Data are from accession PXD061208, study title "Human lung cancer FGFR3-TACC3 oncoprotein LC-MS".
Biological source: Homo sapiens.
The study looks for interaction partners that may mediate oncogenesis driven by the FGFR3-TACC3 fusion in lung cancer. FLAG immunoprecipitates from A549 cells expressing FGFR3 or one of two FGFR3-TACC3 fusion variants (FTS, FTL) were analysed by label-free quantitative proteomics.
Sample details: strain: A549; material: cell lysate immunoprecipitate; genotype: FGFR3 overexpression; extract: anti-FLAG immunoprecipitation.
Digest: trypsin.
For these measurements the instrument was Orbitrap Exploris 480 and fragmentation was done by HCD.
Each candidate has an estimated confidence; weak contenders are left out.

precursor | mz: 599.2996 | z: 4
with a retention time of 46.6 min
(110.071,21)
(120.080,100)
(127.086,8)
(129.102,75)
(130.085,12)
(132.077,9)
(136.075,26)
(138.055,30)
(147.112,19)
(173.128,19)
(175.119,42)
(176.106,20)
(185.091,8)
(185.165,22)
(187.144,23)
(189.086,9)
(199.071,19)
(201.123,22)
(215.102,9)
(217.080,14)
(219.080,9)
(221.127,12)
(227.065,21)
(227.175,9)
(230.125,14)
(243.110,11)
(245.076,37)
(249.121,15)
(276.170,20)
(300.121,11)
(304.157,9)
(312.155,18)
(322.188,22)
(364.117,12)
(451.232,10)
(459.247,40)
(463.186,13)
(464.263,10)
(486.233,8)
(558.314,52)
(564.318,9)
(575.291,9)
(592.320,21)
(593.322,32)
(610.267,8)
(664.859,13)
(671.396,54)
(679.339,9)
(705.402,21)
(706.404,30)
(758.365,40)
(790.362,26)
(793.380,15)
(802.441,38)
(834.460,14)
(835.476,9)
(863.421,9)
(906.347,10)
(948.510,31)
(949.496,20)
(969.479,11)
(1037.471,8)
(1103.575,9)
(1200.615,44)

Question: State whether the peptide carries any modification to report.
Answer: Yes - oxidation on M7.

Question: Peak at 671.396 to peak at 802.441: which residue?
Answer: Gap of 131.045 observed, consistent with residue mass 131.040 for methionine (M).

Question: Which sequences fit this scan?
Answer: EDIVDTM(ox)VFKPSDVMLVHFR
Probability correct: 0.99

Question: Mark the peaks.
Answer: {"y1+ +R": 175.12, "y2+ +F": 322.19, "y3+ +H": 459.25, "y3++": 230.13, "y4+ +V": 558.31, "y5+ +L": 671.40, "y6+ +M": 802.44, "y9+ +SDV": 1103.58, "y10+ +P": 1200.62, "y11++ +K": 664.86, "y16++": 969.48, "b2+ +ED": 245.08, "b2-H2O+": 227.07, "a2+": 217.08, "internal DTM(ox)": 364.12, "internal VDTM(ox)": 463.19, "imm. H": 110.07, "imm. F": 120.08}

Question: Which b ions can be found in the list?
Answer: b2.